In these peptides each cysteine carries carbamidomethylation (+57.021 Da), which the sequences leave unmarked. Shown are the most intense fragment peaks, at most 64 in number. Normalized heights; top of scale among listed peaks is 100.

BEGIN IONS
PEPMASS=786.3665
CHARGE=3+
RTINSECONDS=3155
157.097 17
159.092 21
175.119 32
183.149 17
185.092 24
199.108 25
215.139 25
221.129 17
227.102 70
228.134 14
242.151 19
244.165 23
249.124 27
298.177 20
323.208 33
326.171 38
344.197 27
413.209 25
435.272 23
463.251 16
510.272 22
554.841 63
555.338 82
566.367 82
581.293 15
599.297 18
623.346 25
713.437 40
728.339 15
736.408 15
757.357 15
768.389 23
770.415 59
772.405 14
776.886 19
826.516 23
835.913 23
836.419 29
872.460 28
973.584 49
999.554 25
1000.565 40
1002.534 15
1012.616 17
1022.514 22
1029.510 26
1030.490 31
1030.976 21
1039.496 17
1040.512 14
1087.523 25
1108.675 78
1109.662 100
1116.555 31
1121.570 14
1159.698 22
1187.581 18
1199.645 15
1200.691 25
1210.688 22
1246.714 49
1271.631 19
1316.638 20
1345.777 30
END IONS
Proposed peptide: SPLNCDPEKEASCVFLSFTR
Reliability: confident, 99%
PTMs: only the fixed ones
Calculated mass: 2356.0828 Da
Error: -2.2 ppm
Matched intensity: 19%
Cleavages seen: 12 of 19
Source protein: Ferric-chelate reductase 1 (FRRS1, Q6ZNA5)
Observed mass: 2356.078 Da
Order not shown by the fragments: N4-D6, P7-K9, C13-V14, S17-T19
Labelled peaks:
770.415,y6
175.119,y1
1116.555,y9
836.419,y14++ 13C
1029.510,y8
623.346,y5
185.092,b2
835.913,y14++
510.272,y4
1316.638,y11
298.177,b3
1187.581,y10
157.097,a2
757.357,y19+++

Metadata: The sample was prepared from Homo sapiens. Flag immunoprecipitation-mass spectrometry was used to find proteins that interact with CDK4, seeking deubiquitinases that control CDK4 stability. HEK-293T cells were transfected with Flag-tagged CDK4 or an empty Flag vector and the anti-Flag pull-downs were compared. Experimental condition: strain: HEK-293T; material: cells; genotype: Flag empty vector; treatment: anti-Flag immunoprecipitation; time: 48 h after transfection; extract: Flag M2-agarose pull-down, SDS-PAGE. Enzymatic digestion was performed using trypsin. Instrument used: Orbitrap Fusion Lumos. Fragmentation used: HCD.